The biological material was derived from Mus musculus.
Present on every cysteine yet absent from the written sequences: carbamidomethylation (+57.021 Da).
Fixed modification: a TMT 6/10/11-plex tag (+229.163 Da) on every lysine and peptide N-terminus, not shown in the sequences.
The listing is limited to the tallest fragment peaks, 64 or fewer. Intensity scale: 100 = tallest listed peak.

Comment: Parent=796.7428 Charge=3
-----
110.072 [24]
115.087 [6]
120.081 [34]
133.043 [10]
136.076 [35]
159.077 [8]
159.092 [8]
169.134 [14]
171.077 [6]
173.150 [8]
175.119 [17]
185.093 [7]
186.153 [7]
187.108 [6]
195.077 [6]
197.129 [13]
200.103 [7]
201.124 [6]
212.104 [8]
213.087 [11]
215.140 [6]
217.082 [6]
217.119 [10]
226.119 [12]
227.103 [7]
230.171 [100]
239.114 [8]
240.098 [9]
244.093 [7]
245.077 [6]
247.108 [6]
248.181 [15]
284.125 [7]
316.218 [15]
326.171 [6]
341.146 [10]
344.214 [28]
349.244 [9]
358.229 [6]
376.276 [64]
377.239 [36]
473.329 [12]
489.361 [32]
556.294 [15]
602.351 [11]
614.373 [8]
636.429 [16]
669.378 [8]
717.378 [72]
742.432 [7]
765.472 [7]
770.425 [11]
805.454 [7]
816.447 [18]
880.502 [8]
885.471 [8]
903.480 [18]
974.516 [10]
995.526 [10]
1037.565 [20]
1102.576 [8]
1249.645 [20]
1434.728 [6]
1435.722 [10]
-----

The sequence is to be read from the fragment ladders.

Charge 3+ and m/z 796.7428 put the neutral mass of the precursor at 2387.207 Da.

With water plus a proton (19.018) as the starting point, the y ladder from the C-terminus reads:
y1 376.276: +357.258 = K(+229.16)
y2 489.361: +113.085 = L/I
y3 636.429: +147.068 = F
y4 765.472: +129.043 = E
y5 880.502: +115.030 = D
y6 995.526: +115.024 = D
Delta mass, final y ion to intact peptide (MH+): 1392.69 = an unresolved gap

b series | from N-terminus | start H+ (1.007):
b1 377.239: +376.232 = F with the terminal +229.16
b3 602.351: +225.112 = perhaps P + Q (order unknown)
b4 717.378: +115.027 = maybe D
b5 816.447: +99.069 = V
b6 903.480: +87.033 = S
b7 974.516: +71.036 = A
b8 1102.576: +128.060 = Q

Between the cleavages of b 1102.576 and y 995.526, by the precursor mass: 291.12 = perhaps Q + Y (order unknown)

These singly charged ions give only part of the sequence: F(225.112 Da)(115.027 Da)VSAQ(291.12 Da)DDEFLK. L is written for L/I.

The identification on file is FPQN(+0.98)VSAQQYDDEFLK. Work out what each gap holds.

225.112 = PQ (calculated 225.111)
115.027 = N(+0.98) (calculated 115.027)
291.12 = QY (calculated 291.122)
Peptide mass: 2387.205 Da (calculated).

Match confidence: strong
Peak identities: 120.081 is F immonium; 136.076 is Y immonium; 159.077 is internal-SA; 187.108 is internal-VS; 200.103 is internal-AQ; 217.082 is internal-DE-CO; 226.119 is internal-PQ; 230.171 is cleaved tag; 244.093 is internal-QN(+0.98); 245.077 is internal-DE; 341.146 is internal-PQN(+0.98); 349.244 is a1; 376.276 is y1; 377.239 is b1; 489.361 is y2; 602.351 is b3; 636.429 is y3; 717.378 is b4; 765.472 is y4; 816.447 is b5; 880.502 is y5; 885.471 is b6-H2O; 903.480 is b6; 974.516 is b7; 995.526 is y6; 1102.576 is b8